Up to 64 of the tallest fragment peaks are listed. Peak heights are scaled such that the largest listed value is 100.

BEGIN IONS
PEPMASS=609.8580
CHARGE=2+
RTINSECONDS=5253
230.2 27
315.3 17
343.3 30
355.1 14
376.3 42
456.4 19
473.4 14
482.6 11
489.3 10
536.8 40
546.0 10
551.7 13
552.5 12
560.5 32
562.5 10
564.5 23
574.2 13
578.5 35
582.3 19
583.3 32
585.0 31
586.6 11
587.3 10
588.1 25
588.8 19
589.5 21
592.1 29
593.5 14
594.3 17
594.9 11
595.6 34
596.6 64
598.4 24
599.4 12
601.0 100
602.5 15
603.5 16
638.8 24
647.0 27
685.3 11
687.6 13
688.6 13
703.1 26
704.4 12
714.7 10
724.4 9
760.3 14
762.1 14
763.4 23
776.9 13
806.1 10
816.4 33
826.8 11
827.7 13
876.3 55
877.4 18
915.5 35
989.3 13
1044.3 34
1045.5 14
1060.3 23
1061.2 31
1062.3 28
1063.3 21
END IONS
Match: [TMT6plex]-ILC[Carbamidomethyl]SLVER
Probability: 0.99
Modifications: a TMT 6/10/11-plex tag on the N-terminus and carbamidomethylation on C3 | Formula: C50[13C]4H96N13[15N]O15S | Calculated monoisotopic mass: 1217.7005 Da | Mass error: +0.8 ppm | Explained intensity: 31% | Bonds covered: 6 of 7 | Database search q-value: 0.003 | Protein match: Transmembrane protein 168 (TMEM168, Q9H0V1) | Residues: 135-142 | Measured neutral mass: 1217.701 Da
Ion assignments: a1 at 315.3, b1 at 343.3, b2 at 456.4, b3-H2O at 598.4, b3-H2O M+1 at 599.4, precursor-H2O^2 at 601.0, b4-H2O at 685.3, b4 at 703.1, y6 at 763.4, b5 at 816.4, y7 at 876.3, y7 M+1 at 877.4, b6 at 915.5, b7 at 1044.3

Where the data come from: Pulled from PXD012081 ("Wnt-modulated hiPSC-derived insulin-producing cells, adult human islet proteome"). The sample is from Homo sapiens. Sample details: run type: fraction series; material: hiPSC-derived pancreatic endocrine cells and adult pancreatic islets (mixed in TMT pool); extract: basic pH reversed-phase peptide fraction. Proteins were digested with trypsin. Fragment spectra were generated by CID and measured on Orbitrap Fusion. Fragment tolerance: 0.5 m/z.